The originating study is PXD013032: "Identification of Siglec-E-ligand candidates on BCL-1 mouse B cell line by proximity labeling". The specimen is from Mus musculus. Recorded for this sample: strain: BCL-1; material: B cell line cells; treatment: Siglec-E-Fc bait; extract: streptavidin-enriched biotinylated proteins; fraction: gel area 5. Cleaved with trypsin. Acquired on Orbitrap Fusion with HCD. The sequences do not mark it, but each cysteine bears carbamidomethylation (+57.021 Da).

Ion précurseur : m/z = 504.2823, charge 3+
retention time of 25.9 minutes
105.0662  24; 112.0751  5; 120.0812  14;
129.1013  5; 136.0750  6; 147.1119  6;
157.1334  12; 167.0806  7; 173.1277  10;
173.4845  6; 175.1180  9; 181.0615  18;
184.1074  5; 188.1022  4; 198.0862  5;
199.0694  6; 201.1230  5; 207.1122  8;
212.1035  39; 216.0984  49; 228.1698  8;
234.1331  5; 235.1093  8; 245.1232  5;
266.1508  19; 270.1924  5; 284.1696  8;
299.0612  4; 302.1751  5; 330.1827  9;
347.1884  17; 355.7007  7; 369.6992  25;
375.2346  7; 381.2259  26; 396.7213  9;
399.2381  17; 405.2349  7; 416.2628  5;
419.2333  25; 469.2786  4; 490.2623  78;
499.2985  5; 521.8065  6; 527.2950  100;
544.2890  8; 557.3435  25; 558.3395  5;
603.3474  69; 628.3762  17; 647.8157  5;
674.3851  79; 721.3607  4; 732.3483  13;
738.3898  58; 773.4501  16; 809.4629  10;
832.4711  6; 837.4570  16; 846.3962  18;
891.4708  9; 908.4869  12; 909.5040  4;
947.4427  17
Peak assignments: y(1) = 175.1180, y(3) = 375.2346, y(4) = 490.2623, y(5) = 603.3474, y(5)++ = 302.1751, y(6) = 674.3851, y(7) = 773.4501, b(2) = 270.1924, b(3) = 399.2381, b(4) = 527.2950, b(6) = 738.3898, b(6)++ = 369.6992, b(7) = 837.4570, b(7)++ = 419.2333, b(8) = 908.4869, y(2)-NH3 = 245.1232, b(3)-H2O = 381.2259, b(6)-NH3 = 721.3607, b(8)-NH3 = 891.4708, a(4) = 499.2985, a(7) = 809.4629, internal LS-CO = 173.1277, internal PN-CO = 184.1074, internal LS = 201.1230, internal PN = 212.1035
Ranked matches: {"RLEQPNVAIS(fo)LSR": "90%"}
PTMs: formylation on S10
Elemental formula: C64H111N21O21
Calculated mass: 1509.8263 Da
Precursor mass error: -0.8 ppm
Precursor neutral mass: 1509.825 Da
Residues the ladder does not order: R1-L2, P5-N6, L11-S12